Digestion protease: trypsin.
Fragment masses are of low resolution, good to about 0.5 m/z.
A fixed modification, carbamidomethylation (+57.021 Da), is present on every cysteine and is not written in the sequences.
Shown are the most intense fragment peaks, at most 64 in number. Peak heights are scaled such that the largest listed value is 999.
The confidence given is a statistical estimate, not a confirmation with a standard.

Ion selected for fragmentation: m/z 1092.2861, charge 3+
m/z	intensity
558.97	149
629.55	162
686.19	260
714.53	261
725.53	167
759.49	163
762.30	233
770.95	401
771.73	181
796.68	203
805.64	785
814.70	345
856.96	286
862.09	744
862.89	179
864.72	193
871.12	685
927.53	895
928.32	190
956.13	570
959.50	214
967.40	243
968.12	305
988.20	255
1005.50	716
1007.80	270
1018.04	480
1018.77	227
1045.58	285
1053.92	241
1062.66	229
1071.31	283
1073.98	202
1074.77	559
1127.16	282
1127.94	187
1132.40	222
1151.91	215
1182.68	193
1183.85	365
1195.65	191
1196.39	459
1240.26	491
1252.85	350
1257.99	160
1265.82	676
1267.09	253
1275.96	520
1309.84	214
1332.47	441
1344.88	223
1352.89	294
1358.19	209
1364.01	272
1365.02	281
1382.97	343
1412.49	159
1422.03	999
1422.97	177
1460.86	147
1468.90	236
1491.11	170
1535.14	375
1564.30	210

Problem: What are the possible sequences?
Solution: DR[Label:13C(6)15N(4)]NLIGLQSHLLGLSLIGVNEILAITGDPSK[Label:13C(6)15N(2)]
Certainty: 0.99

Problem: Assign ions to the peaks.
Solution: 629.55 b11^2+; 686.19 b12^2+; 714.53 b13^2+; 725.53 y7; 796.68 y8; 814.70 b15^2+; 871.12 b16^2+; 927.53 b17^2+; 956.13 b18^2+; 1007.80 b9; 1053.92 b20-H2O^2+; 1062.66 b20^2+; 1151.91 y11; 1183.85 b22^2+; 1240.26 b23^2+; 1257.99 b11; 1265.82 y12; 1267.09 b24-H2O^2+; 1275.96 b24^2+; 1332.47 b25^2+; 1352.89 b12-H2O; 1365.02 y13; 1382.97 b26^2+; 1422.03 y14; 1422.97 y14 isotope; 1468.90 b28^2+; 1535.14 y15